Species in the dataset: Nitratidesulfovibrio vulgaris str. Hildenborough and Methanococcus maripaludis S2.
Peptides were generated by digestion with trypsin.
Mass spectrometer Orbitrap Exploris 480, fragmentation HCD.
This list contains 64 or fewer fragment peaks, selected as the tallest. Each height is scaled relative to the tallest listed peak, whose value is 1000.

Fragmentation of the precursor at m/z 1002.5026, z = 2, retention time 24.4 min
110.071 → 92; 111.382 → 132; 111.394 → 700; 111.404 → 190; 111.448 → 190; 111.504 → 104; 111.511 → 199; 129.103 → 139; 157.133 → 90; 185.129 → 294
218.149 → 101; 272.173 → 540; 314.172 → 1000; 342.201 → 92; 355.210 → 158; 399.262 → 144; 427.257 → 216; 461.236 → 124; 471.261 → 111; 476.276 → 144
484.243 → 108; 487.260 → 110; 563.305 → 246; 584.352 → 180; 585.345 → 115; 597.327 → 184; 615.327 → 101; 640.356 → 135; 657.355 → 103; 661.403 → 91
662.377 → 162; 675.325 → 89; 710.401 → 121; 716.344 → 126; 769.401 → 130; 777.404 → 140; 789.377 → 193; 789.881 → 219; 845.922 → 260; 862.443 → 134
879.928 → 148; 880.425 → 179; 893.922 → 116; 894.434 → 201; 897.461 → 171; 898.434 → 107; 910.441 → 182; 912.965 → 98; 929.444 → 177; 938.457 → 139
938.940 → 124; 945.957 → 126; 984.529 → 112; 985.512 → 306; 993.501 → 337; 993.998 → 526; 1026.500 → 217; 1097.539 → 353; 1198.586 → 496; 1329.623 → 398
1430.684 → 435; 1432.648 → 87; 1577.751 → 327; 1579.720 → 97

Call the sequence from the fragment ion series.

The precursor m/z of 1002.5026 at charge 2+ translates to a neutral mass of 2002.991 Da.

y ions, from the C-terminus, starting at water plus a proton (19.018):
y2 218.149: +199.131 = a gap (could be A + K, in either order)
y3 355.210: +137.061 = H
y5 640.356: +285.146 = a gap (could be E + R, or V + W, in either order)
y6 769.401: +129.045 = E
y7 897.461: +128.060 = Q
y8 1026.500: +129.039 = E
y9 1097.539: +71.039 = A
y10 1198.586: +101.047 = T
y11 1329.623: +131.037 = M
y12 1430.684: +101.061 = T
y13 1577.751: +147.067 = F
Mass difference, last y ion to MH+: 426.25 = a stretch that the mass alone does not identify

The b series is read from the N-terminus and starts from a proton (1.007):
b2 185.129: +184.122 = a gap (could be A + L/I, in either order)
b3 314.172: +129.043 = E
b4 427.257: +113.085 = L/I

Reading, N- to C-terminus: [gap 184.122]ELFTMTAEQE[gap 285.146]H[gap 199.131] (unresolved stretches are given as masses). Any L could be I.

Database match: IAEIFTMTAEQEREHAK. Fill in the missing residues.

The gap of 184.122 is IA, calculated 184.121.
The gap of 285.146 is RE, calculated 285.144.
The gap of 199.131 is AK, calculated 199.132.
The whole peptide comes to 2002.978 Da, against 2002.991 measured.

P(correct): 99%
Labelled peaks:
* 314.17 = b3
* 994.00 = precursor-NH3 2+
* 1198.59 = y10
* 1430.68 = y12
* 1329.62 = y11
* 1097.54 = y9
* 993.50 = precursor-H2O 2+
* 1577.75 = y13
* 185.13 = b2
* 845.92 = y14 2+
* 789.88 = y13 2+ isotope
* 1026.50 = y8
* 427.26 = b4
* 789.38 = y13 2+
* 910.44 = y15 2+
* 880.43 = y7-NH3
* 929.44 = b16 2+
* 897.46 = y7
* 355.21 = y3
* 399.26 = a4
* 129.10 = y1-H2O
* 640.36 = y5
* 769.40 = y6
* 945.96 = y16 2+
* 893.92 = b15 2+
* 657.36 = b6-H2O
* 218.15 = y2
* 110.07 = immonium H
* 157.13 = a2